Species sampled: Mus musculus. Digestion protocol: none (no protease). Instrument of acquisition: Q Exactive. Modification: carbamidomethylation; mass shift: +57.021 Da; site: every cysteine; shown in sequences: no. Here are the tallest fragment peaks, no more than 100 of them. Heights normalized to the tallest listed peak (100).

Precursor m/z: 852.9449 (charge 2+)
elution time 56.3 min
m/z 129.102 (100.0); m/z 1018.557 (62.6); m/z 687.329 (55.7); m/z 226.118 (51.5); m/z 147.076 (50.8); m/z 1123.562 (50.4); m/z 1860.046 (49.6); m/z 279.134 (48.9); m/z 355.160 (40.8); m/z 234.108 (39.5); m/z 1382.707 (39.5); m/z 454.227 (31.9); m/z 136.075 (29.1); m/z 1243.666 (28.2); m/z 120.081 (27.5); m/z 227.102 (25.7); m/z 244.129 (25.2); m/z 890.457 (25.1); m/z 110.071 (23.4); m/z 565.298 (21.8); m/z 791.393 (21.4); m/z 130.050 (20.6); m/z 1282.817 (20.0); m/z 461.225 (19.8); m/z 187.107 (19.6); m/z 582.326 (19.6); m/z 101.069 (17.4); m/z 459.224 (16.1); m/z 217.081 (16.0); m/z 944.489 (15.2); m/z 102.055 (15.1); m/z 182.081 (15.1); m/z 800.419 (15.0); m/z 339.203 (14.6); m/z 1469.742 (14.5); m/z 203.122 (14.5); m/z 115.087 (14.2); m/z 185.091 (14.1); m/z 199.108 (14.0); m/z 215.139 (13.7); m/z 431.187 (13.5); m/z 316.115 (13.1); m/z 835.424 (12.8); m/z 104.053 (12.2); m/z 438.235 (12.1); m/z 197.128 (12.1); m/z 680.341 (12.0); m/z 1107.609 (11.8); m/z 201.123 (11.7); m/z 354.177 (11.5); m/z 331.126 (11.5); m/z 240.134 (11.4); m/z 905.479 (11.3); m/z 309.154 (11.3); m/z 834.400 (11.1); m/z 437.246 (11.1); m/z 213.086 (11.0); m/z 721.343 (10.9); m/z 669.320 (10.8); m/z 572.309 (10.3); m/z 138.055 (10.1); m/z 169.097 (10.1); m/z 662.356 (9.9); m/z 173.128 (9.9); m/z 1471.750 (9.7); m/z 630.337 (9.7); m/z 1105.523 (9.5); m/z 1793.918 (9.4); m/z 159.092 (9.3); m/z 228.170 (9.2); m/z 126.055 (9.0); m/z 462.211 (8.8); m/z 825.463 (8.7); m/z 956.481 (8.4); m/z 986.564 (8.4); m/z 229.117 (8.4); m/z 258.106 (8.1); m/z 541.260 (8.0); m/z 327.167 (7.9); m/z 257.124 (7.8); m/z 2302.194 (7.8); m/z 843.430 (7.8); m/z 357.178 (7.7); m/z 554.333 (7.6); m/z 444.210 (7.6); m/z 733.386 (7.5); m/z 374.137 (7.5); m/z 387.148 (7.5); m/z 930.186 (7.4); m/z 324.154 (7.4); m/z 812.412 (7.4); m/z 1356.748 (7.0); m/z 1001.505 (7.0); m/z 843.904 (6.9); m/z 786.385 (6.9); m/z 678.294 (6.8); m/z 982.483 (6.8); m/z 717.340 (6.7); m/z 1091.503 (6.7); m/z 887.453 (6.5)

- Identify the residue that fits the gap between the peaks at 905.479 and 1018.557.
  The distance between the peaks is 113.078, which fits the residue mass of leucine or isoleucine (L/I), 113.084.

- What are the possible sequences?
  1. KVPEQPPELPQLDSQ, 99%

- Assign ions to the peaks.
  1018.56 b9+, 687.33 y6+, 147.08 y1+, 1123.56 y10+, 355.16 PEQ internal, 234.11 y2+, 454.23 VPEQ internal, 1243.67 b11+, 565.30 b5-NH3+, 130.05 y1-NH3+, 582.33 b5+, 217.08 y2-NH3+, 102.06 Imm-E, 800.42 y7+, 339.20 LPQ internal, 331.13 y3-H2O+, 905.48 b8+, 669.32 y6-H2O+, 662.36 b6-NH3+, 228.17 b2+, 541.26 PQLDS internal, 357.18 QLD internal, 444.21 y4-H2O+, 324.15 PPE internal, 1356.75 b12+, 887.45 b8-H2O+